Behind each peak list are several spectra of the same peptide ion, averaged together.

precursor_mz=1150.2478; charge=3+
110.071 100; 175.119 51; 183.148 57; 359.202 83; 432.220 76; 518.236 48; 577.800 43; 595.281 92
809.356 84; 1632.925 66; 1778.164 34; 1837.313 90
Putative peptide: [iTRAQ4plex]-SAEYMTHAPLGSLNSVGGVATEINAVNYVSPR
How sure: toss-up
Could also be: n/a
Assigned peaks: 175.12 [y1]; 359.20 [y3]; 432.22 [b3]; 595.28 [b4]; 518.24 [b8++]; 809.36 [b6-H2O]; 110.07 [immonium H]

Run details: The sample under study is from Arabidopsis thaliana. Fragmentation used: HCD.